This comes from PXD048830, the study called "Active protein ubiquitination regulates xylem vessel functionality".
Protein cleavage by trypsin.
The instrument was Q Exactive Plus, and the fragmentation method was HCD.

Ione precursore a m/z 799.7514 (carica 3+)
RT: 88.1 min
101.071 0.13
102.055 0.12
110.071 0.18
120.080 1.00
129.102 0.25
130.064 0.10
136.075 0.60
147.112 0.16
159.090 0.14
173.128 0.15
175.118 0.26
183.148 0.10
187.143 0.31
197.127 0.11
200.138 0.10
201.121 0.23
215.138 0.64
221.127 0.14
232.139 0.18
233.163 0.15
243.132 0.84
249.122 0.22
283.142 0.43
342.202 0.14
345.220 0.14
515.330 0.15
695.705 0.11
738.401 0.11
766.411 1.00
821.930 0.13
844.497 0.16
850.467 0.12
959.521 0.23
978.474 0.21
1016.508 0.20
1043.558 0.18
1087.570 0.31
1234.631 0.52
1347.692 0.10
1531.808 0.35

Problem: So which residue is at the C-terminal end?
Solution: Arginine, symbol R.

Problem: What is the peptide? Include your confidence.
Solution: LEVTFFEPSIFQDSK(gg)GLGLR
Conf.: 99%

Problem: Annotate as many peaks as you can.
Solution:
- 766.41: y13++
- 120.08: F immonium
- 243.13: b2+
- 215.14: a2+
- 1234.63: y10+
- 1531.81: y13+
- 1087.57: y9+
- 175.12: y1+
- 201.12: int. VT
- 959.52: y8+
- 249.12: int. TF
- 844.50: y7+
- 173.13: int. VT-CO
- 515.33: y5+
- 221.13: int. TF-CO
- 345.22: y3+
- 342.20: b3+
- 821.93: y14-H2O++
- 101.07: Q immonium
- 102.06: E immonium

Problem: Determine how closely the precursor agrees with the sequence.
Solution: The calculated value is m/z 799.7531, and the resulting error is -2.2 ppm.

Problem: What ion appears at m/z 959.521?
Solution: What appears at m/z 959.521 is y8+, namely the last 8 residues (DSKGLGLR), charge 1+.